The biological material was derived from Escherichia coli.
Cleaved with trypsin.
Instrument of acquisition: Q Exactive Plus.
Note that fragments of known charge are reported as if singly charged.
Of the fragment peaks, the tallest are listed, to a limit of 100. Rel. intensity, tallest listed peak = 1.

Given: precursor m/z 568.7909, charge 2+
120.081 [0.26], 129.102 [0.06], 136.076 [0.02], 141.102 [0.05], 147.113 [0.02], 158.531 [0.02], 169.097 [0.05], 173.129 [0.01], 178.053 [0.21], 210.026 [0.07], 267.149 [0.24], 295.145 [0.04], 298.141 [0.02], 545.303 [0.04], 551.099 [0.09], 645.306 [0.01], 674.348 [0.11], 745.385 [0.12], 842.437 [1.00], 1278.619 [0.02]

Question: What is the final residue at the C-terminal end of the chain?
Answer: Lysine, K.

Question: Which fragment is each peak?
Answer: 147.113: y1 +K, 545.303: y6, 674.348: y7 +E, 745.385: y8 +A, 842.437: y9 +P, 295.145: b2 +FF, 129.102: y1-H2O, 645.306: b6-H2O, 267.149: a2, 141.102: int PA-CO, 169.097: int PA, 298.141: int PAE, 120.081: F immonium

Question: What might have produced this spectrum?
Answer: FFPAEANGGVK, probability 99%

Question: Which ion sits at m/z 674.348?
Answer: The peak at m/z 674.348 is y7: the last 7 residues (EANGGVK), charge 1+.

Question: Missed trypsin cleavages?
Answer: No missed sites.

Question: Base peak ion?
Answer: The ion observed at m/z 842.437 is y9. It represents the last 9 residues (PAEANGGVK), charge 1+.